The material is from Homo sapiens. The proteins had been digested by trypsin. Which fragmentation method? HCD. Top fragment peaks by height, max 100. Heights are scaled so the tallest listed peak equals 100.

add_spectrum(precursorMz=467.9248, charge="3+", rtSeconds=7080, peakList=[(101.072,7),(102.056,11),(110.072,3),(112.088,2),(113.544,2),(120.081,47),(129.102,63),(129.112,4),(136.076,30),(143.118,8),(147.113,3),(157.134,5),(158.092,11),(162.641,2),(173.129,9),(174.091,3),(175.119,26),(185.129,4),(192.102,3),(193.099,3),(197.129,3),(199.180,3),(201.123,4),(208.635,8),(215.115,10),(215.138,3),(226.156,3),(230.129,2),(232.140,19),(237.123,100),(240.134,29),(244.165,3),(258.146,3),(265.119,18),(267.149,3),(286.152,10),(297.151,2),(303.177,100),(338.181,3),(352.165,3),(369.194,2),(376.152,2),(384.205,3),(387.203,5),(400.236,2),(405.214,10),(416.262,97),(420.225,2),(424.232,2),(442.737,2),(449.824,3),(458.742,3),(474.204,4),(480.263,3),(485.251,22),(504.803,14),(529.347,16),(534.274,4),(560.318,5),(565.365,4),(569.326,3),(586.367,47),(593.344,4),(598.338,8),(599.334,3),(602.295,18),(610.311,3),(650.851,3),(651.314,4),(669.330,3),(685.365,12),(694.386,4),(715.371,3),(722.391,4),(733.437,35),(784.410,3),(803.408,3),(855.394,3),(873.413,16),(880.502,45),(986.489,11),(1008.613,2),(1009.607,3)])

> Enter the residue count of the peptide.
The peptide has 12 residues.

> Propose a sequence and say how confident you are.
TYEKFFGLLAGR
Chance of being right: 99%

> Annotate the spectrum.
y1 (175.119); y2 (232.140); y3 (303.177); y4 (416.262); y4^2 (208.635); y5 (529.347); y6 (586.367); y7 (733.437); y8 (880.502); y9^2 (504.803); y10^2 (569.326); y11^2 (650.851); b2 (265.119); b5 (669.330); b7 (873.413); y1-NH3 (158.092); y2-NH3 (215.115); y3-NH3 (286.152); y10-H2O^2 (560.318); b3-H2O (376.152); b5-H2O (651.314); a2 (237.123); LA-CO internal (157.134); LA internal (185.129); EK-H2O internal (240.134); EK internal (258.146); FFG internal (352.165); EKF-H2O internal (387.203); EKF internal (405.214); KFFG internal (480.263); E immonium (102.056); R-NH3 immonium (112.088); F immonium (120.081); Y immonium (136.076)

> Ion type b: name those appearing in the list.
b2, b5 and b7.

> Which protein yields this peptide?
Pre-mRNA-splicing factor CWC22 homolog (CWC22, Q9HCG8), residues 502 to 513.

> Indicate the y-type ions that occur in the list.
y1, y2, y3, y4, y5, y6, y7, y8, y9, y10 and y11.